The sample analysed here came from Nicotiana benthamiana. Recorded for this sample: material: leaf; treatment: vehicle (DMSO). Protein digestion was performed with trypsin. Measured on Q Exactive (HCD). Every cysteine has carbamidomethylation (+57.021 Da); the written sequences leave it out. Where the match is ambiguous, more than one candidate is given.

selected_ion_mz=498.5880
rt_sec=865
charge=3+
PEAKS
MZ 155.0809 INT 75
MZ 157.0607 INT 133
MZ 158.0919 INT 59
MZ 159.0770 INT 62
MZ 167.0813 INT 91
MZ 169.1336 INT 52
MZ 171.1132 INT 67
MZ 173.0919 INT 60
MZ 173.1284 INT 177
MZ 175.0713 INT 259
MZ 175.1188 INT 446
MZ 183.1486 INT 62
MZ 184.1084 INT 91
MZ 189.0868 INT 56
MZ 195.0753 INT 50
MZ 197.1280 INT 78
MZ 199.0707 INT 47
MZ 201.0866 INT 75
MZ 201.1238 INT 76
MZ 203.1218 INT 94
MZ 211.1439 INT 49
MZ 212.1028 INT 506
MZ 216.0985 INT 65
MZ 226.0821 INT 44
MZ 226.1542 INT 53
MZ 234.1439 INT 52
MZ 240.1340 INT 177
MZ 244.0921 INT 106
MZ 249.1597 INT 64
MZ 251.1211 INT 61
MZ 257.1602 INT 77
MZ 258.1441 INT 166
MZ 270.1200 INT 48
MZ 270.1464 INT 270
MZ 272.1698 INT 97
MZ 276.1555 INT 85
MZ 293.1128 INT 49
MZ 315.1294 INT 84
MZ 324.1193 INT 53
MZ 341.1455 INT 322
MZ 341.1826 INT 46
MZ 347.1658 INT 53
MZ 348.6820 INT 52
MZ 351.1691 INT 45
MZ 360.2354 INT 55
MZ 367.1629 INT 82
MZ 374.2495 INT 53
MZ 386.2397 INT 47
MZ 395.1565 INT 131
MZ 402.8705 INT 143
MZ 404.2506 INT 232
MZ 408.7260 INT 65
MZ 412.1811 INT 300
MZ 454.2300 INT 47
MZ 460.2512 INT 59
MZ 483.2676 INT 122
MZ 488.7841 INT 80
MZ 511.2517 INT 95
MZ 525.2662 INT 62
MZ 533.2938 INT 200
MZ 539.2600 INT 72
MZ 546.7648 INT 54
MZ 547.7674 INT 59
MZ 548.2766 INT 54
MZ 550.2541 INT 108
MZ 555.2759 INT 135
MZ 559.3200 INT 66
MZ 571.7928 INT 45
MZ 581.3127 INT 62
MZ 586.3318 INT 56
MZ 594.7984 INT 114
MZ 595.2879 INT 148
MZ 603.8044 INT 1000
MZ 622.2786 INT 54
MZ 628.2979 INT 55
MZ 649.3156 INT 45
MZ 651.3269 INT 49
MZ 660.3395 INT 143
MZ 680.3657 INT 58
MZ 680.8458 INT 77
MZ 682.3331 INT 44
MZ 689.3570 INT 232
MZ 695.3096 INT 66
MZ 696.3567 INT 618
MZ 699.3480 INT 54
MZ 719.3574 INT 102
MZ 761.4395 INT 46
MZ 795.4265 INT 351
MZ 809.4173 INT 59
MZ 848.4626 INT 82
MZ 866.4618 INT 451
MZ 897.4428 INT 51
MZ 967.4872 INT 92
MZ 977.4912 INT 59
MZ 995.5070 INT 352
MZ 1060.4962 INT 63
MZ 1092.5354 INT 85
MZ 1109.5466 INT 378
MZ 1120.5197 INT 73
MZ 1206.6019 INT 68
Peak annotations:
- 276.1555: y2 +EK
- 404.2506: y3 +K
- 533.2938: y4 +E
- 696.3567: y5 +Y
- 348.6820: y5²⁺
- 795.4265: y6 +V
- 866.4618: y7 +A
- 995.5070: y8 +E
- 1109.5466: y9 +N
- 555.2759: y9²⁺
- 1206.6019: y10 +P
- 603.8044: y10²⁺
- 402.8705: y10³⁺
- 660.3395: y11²⁺ +L
- 175.0713: b2 +SS
- 628.2979: b6
- 258.1441: y2-H2O
- 386.2397: y3-H2O
- 977.4912: y8-H2O
- 546.7648: y9-NH3²⁺
- 594.7984: y10-H2O²⁺
- 595.2879: y10-NH3²⁺
- 157.0607: b2-H2O
- 270.1464: b3-H2O
- 171.1132: int. AV
- 173.0919: int. EA-CO
- 173.1284: int. SL-CO
- 183.1486: int. LP-CO
- 184.1084: int. PN-CO
- 201.0866: int. EA
- 201.1238: int. SL
- 211.1439: int. LP
- 212.1028: int. PN
- 216.0985: int. NE-CO
- 226.0821: int. NE-H2O
- 244.0921: int. NE
- 293.1128: int. YE
- 315.1294: int. NEA
- 341.1455: int. PNE
- 412.1811: int. PNEA
- 454.2300: int. LPNE
- 511.2517: int. PNEAV
- 550.2541: int. YEKE
Proposed peptide: SSLPNEAVYEKEK
Match probability: 0.99
Formula: C65H104N16O24; Precursor mass error: +0.8 ppm; Share of listed intensity explained: 64%; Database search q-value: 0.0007; Peptide ends: one end was not made by the enzyme; Residues whose order the peaks leave open: E12-K13